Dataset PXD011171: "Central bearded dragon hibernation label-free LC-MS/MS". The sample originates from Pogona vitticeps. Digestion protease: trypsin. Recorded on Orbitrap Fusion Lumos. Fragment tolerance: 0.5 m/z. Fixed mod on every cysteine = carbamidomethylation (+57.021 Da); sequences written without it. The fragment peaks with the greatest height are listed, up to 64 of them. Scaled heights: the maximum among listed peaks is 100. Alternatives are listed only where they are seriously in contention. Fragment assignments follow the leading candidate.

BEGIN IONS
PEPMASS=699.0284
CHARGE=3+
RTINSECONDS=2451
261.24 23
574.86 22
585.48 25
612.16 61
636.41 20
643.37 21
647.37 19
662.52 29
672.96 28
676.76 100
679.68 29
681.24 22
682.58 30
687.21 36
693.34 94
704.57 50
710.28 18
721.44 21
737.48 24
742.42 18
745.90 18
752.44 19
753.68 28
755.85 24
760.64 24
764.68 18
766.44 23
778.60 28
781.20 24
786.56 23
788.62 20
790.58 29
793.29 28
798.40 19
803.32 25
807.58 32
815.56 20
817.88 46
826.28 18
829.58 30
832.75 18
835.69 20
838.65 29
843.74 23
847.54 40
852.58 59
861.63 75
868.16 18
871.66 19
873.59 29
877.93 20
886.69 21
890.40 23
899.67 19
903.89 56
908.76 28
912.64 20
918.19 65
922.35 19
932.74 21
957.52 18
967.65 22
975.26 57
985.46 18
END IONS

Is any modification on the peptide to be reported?
No, there is none to report.

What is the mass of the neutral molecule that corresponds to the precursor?
2094.063 Da. Working: subtract the proton mass 1.00728 from the m/z, then multiply by 3.

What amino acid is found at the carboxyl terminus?
Lysine (K)

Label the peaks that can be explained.
261.24	y2
873.59	y8
636.41	y12(2+)
807.58	y15(2+)
612.16	b11(2+)
647.37	b12(2+)
704.57	b13(2+)
817.88	b15(2+)
861.63	b16(2+)
918.19	b17(2+)
975.26	b18(2+)
852.58	b16-H2O(2+)
693.34	precursor-H2O(3+)

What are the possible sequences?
{"MPPRRDAVPSDANLNSINK": "99%"}

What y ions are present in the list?
y2, y8, y12 and y15.

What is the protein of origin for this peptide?
Serine/threonine-protein phosphatase (PPP3CA, A0A6J0USC7), residues 483 to 501.